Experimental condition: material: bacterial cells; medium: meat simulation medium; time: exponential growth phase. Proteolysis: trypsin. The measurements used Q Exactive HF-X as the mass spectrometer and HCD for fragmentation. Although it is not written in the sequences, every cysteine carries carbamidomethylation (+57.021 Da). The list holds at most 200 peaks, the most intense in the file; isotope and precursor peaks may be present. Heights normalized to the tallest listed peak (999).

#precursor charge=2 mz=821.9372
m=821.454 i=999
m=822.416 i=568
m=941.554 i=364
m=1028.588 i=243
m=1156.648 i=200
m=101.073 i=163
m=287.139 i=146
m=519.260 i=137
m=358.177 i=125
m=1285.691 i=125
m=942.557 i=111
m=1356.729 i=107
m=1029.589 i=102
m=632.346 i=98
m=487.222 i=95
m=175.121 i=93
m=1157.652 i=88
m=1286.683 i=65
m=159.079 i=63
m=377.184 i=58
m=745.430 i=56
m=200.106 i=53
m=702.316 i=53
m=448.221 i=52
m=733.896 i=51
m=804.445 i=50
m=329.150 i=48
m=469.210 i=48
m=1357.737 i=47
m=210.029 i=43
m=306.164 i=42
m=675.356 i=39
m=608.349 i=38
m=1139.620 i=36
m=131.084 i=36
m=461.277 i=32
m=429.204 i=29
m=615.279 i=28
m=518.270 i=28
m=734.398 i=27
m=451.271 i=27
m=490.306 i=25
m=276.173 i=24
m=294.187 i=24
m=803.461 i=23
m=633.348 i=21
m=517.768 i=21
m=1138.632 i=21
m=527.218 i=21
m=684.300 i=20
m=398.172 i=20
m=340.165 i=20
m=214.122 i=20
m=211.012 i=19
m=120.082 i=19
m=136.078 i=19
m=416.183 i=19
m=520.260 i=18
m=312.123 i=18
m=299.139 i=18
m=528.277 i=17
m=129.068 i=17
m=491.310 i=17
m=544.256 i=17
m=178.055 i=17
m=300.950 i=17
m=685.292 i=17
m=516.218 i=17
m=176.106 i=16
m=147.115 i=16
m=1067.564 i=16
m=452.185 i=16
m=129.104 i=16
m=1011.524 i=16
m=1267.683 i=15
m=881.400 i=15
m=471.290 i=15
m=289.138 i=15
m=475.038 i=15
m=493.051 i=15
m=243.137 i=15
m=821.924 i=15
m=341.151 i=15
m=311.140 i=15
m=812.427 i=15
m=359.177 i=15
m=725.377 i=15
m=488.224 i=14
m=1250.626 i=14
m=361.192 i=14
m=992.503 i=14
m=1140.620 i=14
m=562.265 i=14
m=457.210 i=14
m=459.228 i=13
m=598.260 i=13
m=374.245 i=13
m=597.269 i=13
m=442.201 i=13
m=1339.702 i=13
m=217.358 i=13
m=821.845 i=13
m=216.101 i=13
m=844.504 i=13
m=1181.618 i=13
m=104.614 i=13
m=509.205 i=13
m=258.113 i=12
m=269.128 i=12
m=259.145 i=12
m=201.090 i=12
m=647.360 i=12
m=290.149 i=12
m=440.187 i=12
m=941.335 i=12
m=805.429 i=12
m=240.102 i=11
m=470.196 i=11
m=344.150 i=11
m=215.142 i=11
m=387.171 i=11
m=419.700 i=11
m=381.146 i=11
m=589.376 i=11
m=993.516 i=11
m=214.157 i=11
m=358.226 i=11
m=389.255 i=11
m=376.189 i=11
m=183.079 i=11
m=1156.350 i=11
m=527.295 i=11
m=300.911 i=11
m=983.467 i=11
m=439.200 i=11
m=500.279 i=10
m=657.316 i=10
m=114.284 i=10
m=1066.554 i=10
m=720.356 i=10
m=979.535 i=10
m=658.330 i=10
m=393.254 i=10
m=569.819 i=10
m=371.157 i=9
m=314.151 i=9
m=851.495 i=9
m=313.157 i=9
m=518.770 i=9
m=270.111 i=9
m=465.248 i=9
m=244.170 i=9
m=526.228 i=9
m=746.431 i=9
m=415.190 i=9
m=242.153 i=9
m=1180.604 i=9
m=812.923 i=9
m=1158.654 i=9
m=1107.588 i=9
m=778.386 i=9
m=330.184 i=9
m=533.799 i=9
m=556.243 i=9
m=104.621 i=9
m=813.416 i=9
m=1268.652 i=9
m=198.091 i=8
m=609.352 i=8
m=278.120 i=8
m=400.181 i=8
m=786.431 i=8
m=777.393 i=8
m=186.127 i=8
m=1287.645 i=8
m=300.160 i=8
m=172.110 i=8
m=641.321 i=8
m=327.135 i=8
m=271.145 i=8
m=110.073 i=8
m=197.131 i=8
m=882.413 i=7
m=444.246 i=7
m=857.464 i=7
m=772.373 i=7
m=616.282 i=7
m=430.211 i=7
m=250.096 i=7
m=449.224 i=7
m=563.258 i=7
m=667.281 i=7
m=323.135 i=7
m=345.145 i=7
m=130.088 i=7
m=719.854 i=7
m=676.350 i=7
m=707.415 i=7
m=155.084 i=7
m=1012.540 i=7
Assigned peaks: 101.073 is Imm-Q, 131.084 is a2, 159.079 is b2, 172.110 is int AQ-CO, 175.121 is y1, 183.079 is int AE-H2O, 197.131 is int PV, 198.091 is int QS-H2O, 200.106 is int AQ, 201.090 is int AE, 216.101 is int QS, 240.102 is int EQ-H2O, 258.113 is int EQ, 259.145 is a3, 269.128 is b3-H2O, 270.111 is b3-NH3, 271.145 is int AQA, 287.139 is b3, 290.149 is y2, 311.140 is int QAE-H2O, 313.157 is int QSP, 327.135 is int EQS-H2O, 329.150 is int QAE, 330.184 is a4, 340.165 is b4-H2O, 341.151 is b4-NH3, 345.145 is int EQS, 358.177 is b4, 359.177 is b4 iso1, 377.184 is y3, 416.183 is int AEQS, 430.211 is y4-H2O, 442.201 is int EQSP, 448.221 is y4, 449.224 is y4 iso1, 457.210 is int QAEQ, 459.228 is a5, 469.210 is b5-H2O, 470.196 is b5-NH3, 487.222 is b5, 488.224 is b5 iso1, 519.260 is y5, 520.260 is y5 iso1, 569.819 is y11-H2O++, 597.269 is b6-H2O, 598.260 is b6-NH3, 615.279 is b6, 616.282 is b6 iso1, 632.346 is y6, 633.348 is y6 iso1, 684.300 is b7-H2O, 685.292 is b7-NH3, 702.316 is b7, 733.896 is y14-H2O++, 734.398 is y14-H2O++ iso1, 745.430 is y7, 746.431 is y7 iso1, 844.504 is y8, 941.554 is y9, 942.557 is y9 iso1, 1011.524 is b10, 1028.588 is y10, 1029.589 is y10 iso1, 1107.588 is b11-NH3, 1138.632 is y11-H2O, 1139.620 is y11-NH3, 1140.620 is y11-NH3 iso1, 1156.648 is y11, 1157.652 is y11 iso1, 1158.654 is y11 iso2, 1267.683 is y12-H2O, 1285.691 is y12, 1286.683 is y12 iso1, 1339.702 is y13-NH3, 1356.729 is y13, 1357.737 is y13 iso1
Top hit: SAQAEQSPVIIAASDR
Estimated confidence: 0.99
Mods: none | Calculated mass: 1641.8322 Da | Precursor error: +16.8 ppm | Explained intensity: 52% | Source protein: 2-deoxy-5-keto-D-gluconic acid 6-phosphate aldolase (fba, A0A1D2K7P8) | Protein's organism: Brochothrix thermosphacta | Neutral mass: 1641.860 Da